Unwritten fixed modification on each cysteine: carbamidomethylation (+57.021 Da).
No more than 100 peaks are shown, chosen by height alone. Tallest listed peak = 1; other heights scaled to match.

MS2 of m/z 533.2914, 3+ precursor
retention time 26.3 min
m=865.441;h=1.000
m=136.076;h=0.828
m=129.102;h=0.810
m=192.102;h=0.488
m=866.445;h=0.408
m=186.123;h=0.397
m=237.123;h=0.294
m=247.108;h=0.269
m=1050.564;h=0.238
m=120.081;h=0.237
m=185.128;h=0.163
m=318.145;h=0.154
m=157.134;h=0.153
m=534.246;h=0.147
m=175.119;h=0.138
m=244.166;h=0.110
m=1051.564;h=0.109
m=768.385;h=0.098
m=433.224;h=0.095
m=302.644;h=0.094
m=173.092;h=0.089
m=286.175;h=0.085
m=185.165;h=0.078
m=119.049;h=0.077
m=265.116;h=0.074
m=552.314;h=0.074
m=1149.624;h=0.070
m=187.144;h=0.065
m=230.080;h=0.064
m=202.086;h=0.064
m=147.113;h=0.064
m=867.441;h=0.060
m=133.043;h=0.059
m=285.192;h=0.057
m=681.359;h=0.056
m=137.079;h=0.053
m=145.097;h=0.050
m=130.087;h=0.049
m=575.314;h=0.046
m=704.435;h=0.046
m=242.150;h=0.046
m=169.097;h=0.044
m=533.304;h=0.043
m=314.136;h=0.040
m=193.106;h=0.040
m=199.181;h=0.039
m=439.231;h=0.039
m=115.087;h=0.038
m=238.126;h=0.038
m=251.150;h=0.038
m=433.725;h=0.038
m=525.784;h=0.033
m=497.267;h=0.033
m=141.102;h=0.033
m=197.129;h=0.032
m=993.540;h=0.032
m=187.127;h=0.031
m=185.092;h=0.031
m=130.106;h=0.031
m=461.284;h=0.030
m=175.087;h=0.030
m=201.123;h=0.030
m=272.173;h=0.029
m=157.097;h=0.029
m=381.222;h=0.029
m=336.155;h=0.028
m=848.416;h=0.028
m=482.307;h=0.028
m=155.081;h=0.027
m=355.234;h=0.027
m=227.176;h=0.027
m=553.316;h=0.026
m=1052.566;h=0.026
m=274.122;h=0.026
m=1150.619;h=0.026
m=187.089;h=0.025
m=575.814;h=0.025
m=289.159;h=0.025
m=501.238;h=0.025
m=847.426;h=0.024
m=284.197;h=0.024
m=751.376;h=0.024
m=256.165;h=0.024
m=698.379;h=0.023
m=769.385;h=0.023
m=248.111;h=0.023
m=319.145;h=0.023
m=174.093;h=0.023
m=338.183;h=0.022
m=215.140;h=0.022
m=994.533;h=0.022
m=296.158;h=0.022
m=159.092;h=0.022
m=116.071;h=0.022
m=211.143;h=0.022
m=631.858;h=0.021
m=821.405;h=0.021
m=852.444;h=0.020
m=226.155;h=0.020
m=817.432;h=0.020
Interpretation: YTALVGKPSEITYR
Reliability: very strong
PTMs: none | Elemental formula: C73H116N18O22 | Monoisotopic mass: 1596.8512 Da | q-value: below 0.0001 | Protein: Cat eye syndrome critical region protein 5 (EmuJ_000771600, A0A068YD55)
Ions assigned: int(VG-CO) at 129.102, int(VG-CO) isotope at 130.106, imm Y at 136.076, imm Y isotope at 137.079, int(TA-CO) at 145.097, int(TA-H2O) at 155.081, int(VG) at 157.097, int(AL-CO) at 157.134, int(TA) at 173.092, y1 at 175.119, int(PS) at 185.092, int(AL) at 185.128, int(GK) at 186.123, int(GK) isotope at 187.127, int(IT-CO) at 187.144, int(IT-H2O) at 197.129, int(IT) at 215.140, int(KP) at 226.155, a2 at 237.123, a2 isotope at 238.126, b2-H2O at 247.108, b2-H2O isotope at 248.111, b2 at 265.116, int(ALV) at 284.197, int(VGK) at 285.192, int(TAL) at 286.175, int(PSE) at 314.136, b3-H2O at 318.145, b3-H2O isotope at 319.145, b3 at 336.155, y2 at 338.183, y7++ at 433.224, y7++ isotope at 433.725, y3 at 439.231, y8++ at 497.267, y9++ at 525.784, y4 at 552.314, y4 isotope at 553.316, y10++ at 575.314, y10++ isotope at 575.814, y11++ at 631.858, y5 at 681.359, y6 at 768.385, y6 isotope at 769.385, y7-H2O at 847.426, y7-NH3 at 848.416, y7 at 865.441, y7 isotope at 866.445, y7 2nd isotope at 867.441, y8 at 993.540, y9 at 1050.564, y9 isotope at 1051.564, y9 2nd isotope at 1052.566, y10 at 1149.624, y10 isotope at 1150.619

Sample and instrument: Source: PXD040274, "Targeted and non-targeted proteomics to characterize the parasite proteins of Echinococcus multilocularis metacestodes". Biological source: Echinococcus multilocularis. Vesicle tissue lysed in 8 M urea, reduced, alkylated, short SDS-PAGE, lane cut into five slices, in-gel trypsin digestion; nanoLC C18 40-min gradient on Q Exactive, data-dependent top-10 label-free acquisition. The sample: material: metacestode vesicle tissue; method: nanoLC C18, Q Exactive, data-dependent label-free. Protease used: trypsin. Fragmented using HCD.